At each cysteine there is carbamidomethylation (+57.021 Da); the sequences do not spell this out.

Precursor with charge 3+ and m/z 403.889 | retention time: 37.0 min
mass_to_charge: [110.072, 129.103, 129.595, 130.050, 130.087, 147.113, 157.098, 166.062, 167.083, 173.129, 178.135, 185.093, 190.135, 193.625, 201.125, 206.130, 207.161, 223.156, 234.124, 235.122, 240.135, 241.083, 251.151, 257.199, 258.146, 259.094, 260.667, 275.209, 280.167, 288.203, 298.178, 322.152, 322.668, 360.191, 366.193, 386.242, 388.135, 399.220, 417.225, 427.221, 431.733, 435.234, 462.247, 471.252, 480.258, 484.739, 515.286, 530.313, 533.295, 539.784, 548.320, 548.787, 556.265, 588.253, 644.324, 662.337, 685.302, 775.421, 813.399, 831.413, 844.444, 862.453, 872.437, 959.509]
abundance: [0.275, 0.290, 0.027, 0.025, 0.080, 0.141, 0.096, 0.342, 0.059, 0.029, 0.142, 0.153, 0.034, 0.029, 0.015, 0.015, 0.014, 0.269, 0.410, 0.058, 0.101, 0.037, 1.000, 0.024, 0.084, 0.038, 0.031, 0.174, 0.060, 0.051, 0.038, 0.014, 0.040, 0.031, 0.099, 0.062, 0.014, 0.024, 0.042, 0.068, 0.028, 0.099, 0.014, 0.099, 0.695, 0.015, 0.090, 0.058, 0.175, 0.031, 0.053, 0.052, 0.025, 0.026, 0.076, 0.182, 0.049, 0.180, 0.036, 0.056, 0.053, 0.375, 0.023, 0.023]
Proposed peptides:
1. LHPSLEEEKK | 99%
Molecular formula: C53H88N14O18 | Calculated monoisotopic mass: 1208.6401 Da | Intensity explained: 80% | Cleavages seen: 8 of 9 | Precursor neutral mass: 1208.645 Da
What each peak is: 110.072 H immonium | 129.103 y1-H2O | 129.595 y2-NH3 2+ | 130.087 y1-NH3 | 147.113 y1 | 157.098 internal PS-CO | 167.083 internal PS-H2O | 173.129 internal SL-CO | 185.093 internal PS | 193.625 y3-H2O 2+ | 201.125 internal SL | 223.156 a2 | 235.122 internal HP | 241.083 internal EE-H2O | 251.151 b2 | 257.199 y2-H2O | 258.146 y4-H2O 2+ | 259.094 internal EE | 275.209 y2 | 280.167 internal PSL-H2O | 298.178 internal PSL | 322.152 internal HPS | 322.668 y5-H2O 2+ | 366.193 y9 3+ | 386.242 y3-H2O | 388.135 internal EEE | 417.225 b4-H2O | 427.221 internal PSLE | 431.733 y7 2+ | 435.234 b4 | 471.252 y8-H2O 2+ | 480.258 y8 2+ | 515.286 y4-H2O | 530.313 b5-H2O | 533.295 y4 | 539.784 y9-H2O 2+ | 548.320 b5 | 548.787 y9 2+ | 556.265 internal PSLEE | 644.324 y5-H2O | 662.337 y5 | 685.302 internal PSLEEE | 775.421 y6 | 844.444 y7-H2O | 862.453 y7 | 959.509 y8

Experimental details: The specimen is from Homo sapiens. Fragmentation technique: HCD.